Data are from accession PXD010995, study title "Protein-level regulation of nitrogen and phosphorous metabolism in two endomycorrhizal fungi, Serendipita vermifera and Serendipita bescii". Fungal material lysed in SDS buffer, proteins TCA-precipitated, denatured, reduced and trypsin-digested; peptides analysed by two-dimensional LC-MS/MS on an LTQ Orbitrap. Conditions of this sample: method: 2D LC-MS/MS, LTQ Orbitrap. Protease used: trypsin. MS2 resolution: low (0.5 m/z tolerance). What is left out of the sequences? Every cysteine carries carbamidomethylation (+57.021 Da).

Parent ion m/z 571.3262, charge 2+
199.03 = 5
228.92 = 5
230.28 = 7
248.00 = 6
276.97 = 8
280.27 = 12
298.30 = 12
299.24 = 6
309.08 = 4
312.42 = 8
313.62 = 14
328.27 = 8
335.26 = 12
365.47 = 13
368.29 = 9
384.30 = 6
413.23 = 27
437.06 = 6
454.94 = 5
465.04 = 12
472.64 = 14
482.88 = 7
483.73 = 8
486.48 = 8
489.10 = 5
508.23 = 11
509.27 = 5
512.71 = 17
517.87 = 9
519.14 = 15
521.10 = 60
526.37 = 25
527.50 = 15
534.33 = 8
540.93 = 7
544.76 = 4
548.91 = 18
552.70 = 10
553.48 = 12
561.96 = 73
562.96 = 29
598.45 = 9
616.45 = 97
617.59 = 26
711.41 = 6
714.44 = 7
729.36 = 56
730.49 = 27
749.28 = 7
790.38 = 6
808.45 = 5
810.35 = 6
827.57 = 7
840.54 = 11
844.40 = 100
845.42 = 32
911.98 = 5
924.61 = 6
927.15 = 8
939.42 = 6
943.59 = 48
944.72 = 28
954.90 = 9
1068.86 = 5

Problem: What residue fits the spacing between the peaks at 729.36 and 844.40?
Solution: Here the gap is 115.04, a match for aspartate (D) with its residue mass of 115.03.

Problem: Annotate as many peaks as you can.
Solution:
- y3, 335.26
- y6, 616.45
- y7, 729.36
- y7^2, 365.47
- y8, 844.40
- y9, 943.59
- y9^2, 472.64
- y10^2, 521.10
- b2, 199.03
- b3, 298.30
- b4, 413.23
- b5, 526.37
- y2-18, 230.28
- y6-18, 598.45
- y7-18, 711.41
- y8-17, 827.57
- b3-18, 280.27
- b5-18, 508.23
- parent-18^2, 561.96
- b5-18 iso1, 509.27
- y6 iso1, 617.59
- y7 iso1, 730.49
- y8 iso1, 845.42
- y9 iso1, 944.72

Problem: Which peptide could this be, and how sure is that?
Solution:
1) TPVDLPALSTK (99%)

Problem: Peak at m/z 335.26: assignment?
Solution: m/z 335.26 is labelled y3, which refers to the last 3 residues (STK), charge 1+.

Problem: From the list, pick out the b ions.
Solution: b2, b3, b4 and b5.